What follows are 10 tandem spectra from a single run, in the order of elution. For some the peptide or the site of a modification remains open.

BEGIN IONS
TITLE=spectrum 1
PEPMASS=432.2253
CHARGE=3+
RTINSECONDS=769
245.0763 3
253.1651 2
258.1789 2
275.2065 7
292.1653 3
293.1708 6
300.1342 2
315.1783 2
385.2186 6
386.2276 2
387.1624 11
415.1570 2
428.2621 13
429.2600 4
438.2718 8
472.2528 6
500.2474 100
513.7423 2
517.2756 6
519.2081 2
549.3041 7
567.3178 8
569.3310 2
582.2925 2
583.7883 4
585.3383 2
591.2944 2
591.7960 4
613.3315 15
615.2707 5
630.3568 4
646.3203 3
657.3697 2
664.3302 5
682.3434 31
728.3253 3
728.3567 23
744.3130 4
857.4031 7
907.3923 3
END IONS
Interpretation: IRDDIDEYKK, probability 0.99
Precursor error: -1.9 ppm
Explained intensity: 77%
Interpreted peaks:
275.2065  y2
438.2718  y3
567.3178  y4
682.3434  y5
591.2944  y9 2+
385.2186  b3
500.2474  b4
613.3315  b5
728.3567  b6
857.4031  b7
258.1789  y2-NH3
549.3041  y4-H2O
664.3302  y5-H2O
582.2925  y9-H2O 2+
253.1651  b2-NH3
472.2528  a4
585.3383  a5
245.0763  internal DE
292.1653  internal YK
387.1624  internal RDD

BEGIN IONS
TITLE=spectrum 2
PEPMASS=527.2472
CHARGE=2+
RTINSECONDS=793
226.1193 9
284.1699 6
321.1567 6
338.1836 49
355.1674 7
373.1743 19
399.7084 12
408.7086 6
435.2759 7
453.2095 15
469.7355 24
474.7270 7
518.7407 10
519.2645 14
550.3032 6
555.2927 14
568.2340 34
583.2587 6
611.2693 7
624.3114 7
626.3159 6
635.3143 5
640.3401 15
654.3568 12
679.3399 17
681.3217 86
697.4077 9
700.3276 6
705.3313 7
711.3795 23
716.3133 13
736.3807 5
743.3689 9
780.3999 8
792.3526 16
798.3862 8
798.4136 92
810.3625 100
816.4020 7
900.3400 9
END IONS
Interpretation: DKELDDYR, probability 0.99
Precursor error: +2.3 ppm
Explained intensity: 54%
Interpreted peaks:
338.1836  y2
453.2095  y3
568.2340  y4
681.3217  y5
810.3625  y6
469.7355  y7 2+
373.1743  b3
716.3133  b6
321.1567  y2-NH3
792.3526  y6-H2O
226.1193  b2-H2O
355.1674  b3-H2O
518.7407  precursor-NH3 2+

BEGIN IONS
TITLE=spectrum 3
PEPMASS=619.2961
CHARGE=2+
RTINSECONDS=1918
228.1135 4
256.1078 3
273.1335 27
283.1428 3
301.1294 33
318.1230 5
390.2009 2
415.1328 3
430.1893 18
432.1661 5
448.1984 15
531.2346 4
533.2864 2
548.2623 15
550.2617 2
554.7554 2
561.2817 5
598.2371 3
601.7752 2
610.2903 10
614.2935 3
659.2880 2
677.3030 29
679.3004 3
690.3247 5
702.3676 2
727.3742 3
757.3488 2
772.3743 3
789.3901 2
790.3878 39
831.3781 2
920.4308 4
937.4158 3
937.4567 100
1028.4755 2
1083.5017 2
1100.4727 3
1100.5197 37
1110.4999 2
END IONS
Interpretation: HYFIEVNC(cam)R, probability 0.99
Precursor error: +5.4 ppm
Explained intensity: 88%
Interpreted peaks:
548.2623  y4
677.3030  y5
790.3878  y6
937.4567  y7
1100.5197  y8
301.1294  b2
448.1984  b3
561.2817  b4
690.3247  b5
789.3901  b6
318.1230  y2-NH3
432.1661  y3-NH3
531.2346  y4-NH3
659.2880  y5-H2O
772.3743  y6-H2O
920.4308  y7-NH3
1083.5017  y8-NH3
430.1893  b3-H2O
273.1335  a2
533.2864  a4
610.2903  precursor-H2O 2+
390.2009  internal FIE

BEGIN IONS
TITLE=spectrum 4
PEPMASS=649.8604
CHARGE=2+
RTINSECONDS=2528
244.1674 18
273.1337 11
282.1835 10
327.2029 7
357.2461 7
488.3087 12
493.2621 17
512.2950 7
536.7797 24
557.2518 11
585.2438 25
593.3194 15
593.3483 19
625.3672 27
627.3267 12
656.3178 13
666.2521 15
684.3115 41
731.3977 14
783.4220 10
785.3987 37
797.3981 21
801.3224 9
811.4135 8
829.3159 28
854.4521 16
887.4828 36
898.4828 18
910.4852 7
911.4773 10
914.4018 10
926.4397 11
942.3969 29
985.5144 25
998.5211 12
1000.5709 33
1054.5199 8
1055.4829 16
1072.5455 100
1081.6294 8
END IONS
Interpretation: LISTVC(cam)HVLEK, probability 0.99
Precursor error: -0.1 ppm
Explained intensity: 37%
Interpreted peaks:
488.3087  y4
625.3672  y5
785.3987  y6
985.5144  y8
493.2621  y8 2+
1072.5455  y9
536.7797  y9 2+
593.3194  y10 2+
811.4135  b7
910.4852  b8
783.4220  a7

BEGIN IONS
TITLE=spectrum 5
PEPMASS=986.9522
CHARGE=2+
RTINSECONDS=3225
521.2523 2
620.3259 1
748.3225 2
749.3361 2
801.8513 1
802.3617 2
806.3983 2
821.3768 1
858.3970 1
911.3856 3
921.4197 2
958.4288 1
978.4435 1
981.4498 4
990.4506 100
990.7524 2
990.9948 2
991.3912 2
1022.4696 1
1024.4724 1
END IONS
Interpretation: GINTFDTAEIYGNGESER, probability 0.90
Precursor error: +4.5 ppm
Explained intensity: 9%
Interpreted peaks:
748.3225  y7
911.3856  y8
1024.4724  y9
958.4288  y17 2+
749.3361  b7
802.3617  b8-H2O
978.4435  precursor-NH3 2+

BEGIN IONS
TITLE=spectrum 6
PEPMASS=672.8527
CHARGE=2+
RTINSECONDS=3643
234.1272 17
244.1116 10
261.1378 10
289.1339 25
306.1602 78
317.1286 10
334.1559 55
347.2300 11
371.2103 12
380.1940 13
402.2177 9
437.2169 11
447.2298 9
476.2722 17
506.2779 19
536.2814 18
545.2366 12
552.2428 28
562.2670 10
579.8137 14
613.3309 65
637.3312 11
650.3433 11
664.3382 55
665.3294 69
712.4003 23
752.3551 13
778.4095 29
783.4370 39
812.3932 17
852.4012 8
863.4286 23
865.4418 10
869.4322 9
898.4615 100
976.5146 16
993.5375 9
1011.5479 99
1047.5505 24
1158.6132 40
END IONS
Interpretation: WFIDAVHEISK, probability 0.99
Precursor error: +2.6 ppm
Explained intensity: 63%
Interpreted peaks:
347.2300  y3
476.2722  y4
613.3309  y5
712.4003  y6
783.4370  y7
898.4615  y8
1011.5479  y9
506.2779  y9 2+
1158.6132  y10
579.8137  y10 2+
334.1559  b2
562.2670  b4
869.4322  b7
993.5375  y9-H2O
306.1602  a2
664.3382  precursor-NH3 2+
380.1940  internal HEI
437.2169  internal AVHE

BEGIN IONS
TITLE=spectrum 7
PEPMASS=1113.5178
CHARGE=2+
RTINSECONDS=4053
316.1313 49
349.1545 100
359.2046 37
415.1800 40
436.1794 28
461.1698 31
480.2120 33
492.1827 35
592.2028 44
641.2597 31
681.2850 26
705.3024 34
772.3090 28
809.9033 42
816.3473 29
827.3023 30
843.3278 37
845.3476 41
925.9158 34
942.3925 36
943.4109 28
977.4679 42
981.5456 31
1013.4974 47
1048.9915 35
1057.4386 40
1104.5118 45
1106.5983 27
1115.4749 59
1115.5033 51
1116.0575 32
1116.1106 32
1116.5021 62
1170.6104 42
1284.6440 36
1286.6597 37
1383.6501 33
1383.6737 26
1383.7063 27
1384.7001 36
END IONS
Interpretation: EAYDM(ox)FAVNGILFNHESPR, probability 0.60
Interpreted peaks:
359.2046  y3
1013.4974  y17 2+
1048.9915  y18 2+
1057.4386  b9
461.1698  b4-H2O
925.9158  b16-NH3 2+
1104.5118  precursor-H2O 2+

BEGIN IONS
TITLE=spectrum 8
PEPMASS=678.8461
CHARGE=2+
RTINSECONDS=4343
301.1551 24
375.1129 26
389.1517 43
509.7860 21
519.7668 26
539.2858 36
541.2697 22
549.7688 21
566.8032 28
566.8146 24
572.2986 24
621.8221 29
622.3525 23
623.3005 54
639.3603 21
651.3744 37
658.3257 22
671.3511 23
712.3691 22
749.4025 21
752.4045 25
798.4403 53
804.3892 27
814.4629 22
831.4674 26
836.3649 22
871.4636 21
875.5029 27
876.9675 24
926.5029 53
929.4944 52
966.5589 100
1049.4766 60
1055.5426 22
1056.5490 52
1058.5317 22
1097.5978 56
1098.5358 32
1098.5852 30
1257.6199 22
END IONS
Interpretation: VC(cam)MTILDTYLK, probability 0.90
Precursor error: -3.9 ppm
Explained intensity: 16%
Interpreted peaks:
752.4045  y6
966.5589  y8
1097.5978  y9
1257.6199  y10

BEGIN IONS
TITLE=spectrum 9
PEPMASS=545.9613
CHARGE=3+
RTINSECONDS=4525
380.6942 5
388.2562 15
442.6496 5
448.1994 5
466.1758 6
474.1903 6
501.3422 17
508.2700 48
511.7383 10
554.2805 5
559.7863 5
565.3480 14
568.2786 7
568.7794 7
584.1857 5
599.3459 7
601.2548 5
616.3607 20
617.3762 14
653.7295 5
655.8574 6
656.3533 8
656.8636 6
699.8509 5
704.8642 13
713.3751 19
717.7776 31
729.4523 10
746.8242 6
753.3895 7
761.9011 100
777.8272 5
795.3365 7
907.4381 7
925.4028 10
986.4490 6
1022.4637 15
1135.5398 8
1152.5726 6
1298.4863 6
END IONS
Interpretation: LPDDRYFIDILQK, probability 0.50; else IPDDRYFIDILQK, probability 0.50
Mass alone cannot separate the I and L versions.
Interpreted peaks for the leading candidate:
388.2562  y3
501.3422  y4
616.3607  y5
729.4523  y6
655.8574  y10 2+
713.3751  y11 2+
761.9011  y12 2+
508.2700  y12 3+
907.4381  b7
1135.5398  b9
568.2786  b9 2+
599.3459  y5-NH3
704.8642  y11-NH3 2+
753.3895  y12-NH3 2+
568.7794  b9 2+ iso1
656.3533  y10 2+ iso1

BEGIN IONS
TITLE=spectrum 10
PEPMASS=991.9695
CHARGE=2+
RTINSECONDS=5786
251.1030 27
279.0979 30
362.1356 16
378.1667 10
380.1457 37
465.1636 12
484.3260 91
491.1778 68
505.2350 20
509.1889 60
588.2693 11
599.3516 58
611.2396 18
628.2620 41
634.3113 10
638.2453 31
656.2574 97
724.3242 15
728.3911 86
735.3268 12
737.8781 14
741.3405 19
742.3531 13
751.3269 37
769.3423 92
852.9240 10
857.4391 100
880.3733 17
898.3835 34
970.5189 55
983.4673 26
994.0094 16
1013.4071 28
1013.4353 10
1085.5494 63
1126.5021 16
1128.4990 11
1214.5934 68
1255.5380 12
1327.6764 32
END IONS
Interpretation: DYTEFLEDLEEDPVLR, probability 0.99
Precursor error: +4.4 ppm
Explained intensity: 86%
Interpreted peaks:
484.3260  y4
599.3516  y5
728.3911  y6
857.4391  y7
970.5189  y8
1085.5494  y9
1214.5934  y10
1327.6764  y11
737.8781  y12 2+
852.9240  y14 2+
279.0979  b2
380.1457  b3
509.1889  b4
656.2574  b5
769.3423  b6
898.3835  b7
1013.4071  b8
1126.5021  b9
1255.5380  b10
362.1356  b3-H2O
491.1778  b4-H2O
638.2453  b5-H2O
751.3269  b6-H2O
880.3733  b7-H2O
251.1030  a2
628.2620  a5
378.1667  internal TEF

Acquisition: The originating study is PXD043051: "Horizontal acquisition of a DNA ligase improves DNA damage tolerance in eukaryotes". organism=Adineta vaga. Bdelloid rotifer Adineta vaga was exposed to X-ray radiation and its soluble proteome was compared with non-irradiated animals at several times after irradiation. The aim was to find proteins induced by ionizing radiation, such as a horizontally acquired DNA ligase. The sample: material: whole animal soluble protein extract. Enzymatic digestion was performed using trypsin. Note that the instrument was timsTOF Pro.